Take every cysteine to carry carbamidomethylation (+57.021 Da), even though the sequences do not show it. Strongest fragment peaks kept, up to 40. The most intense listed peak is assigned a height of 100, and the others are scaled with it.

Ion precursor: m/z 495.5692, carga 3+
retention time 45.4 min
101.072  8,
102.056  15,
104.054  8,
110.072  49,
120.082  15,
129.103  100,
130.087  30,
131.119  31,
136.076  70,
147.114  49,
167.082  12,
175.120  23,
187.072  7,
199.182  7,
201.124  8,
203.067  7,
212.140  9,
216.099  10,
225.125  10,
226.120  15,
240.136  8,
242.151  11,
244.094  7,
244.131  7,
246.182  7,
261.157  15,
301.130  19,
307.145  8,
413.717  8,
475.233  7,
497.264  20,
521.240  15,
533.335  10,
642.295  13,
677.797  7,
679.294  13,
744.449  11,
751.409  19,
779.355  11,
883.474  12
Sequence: LQSDVYHSMYNK
Confidence: 99%
Alternative assignments: none
Modifications: none; Chemical formula: C65H97N17O21S; Monoisotopic mass: 1483.6766 Da; Bonds covered: 5 of 11; Source protein: Mitochondrial thiamine pyrophosphate carrier 1 (RIM2, Q59TD1); Position in protein: 106-117; Precursor neutral mass: 1483.686 Da
Peak annotations:
101.072  8 (imm. Q),
102.056  15 (unknown),
104.054  8 (imm. M),
110.072  49 (imm. H),
120.082  15 (unknown),
129.103  100 (y1-H2O),
130.087  30 (y1-NH3),
131.119  31 (unknown),
136.076  70 (imm. Y),
147.114  49 (y1),
167.082  12 (unknown),
175.120  23 (unknown),
187.072  7 (unknown),
199.182  7 (unknown),
201.124  8 (unknown),
203.067  7 (int. SD),
212.140  9 (unknown),
216.099  10 (int. QS),
225.125  10 (b2-NH3),
226.120  15 (unknown),
240.136  8 (unknown),
242.151  11 (b2),
244.094  7 (unknown),
244.131  7 (y2-NH3),
246.182  7 (unknown),
261.157  15 (y2),
301.130  19 (int. YH),
307.145  8 (unknown),
413.717  8 (unknown),
475.233  7 (unknown),
497.264  20 (unknown),
521.240  15 (unknown),
533.335  10 (unknown),
642.295  13 (y5),
677.797  7 (y11-NH3²⁺),
679.294  13 (unknown),
744.449  11 (unknown),
751.409  19 (unknown),
779.355  11 (y6),
883.474  12 (unknown)

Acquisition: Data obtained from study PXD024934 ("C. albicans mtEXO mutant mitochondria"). The biological source of the sample is Candida albicans. Recorded for this sample: material: isolated mitochondria; extract: FASP trypsin digest. Peptides were generated by digestion with trypsin. Instrument: LTQ Orbitrap Elite (fragmentation by HCD).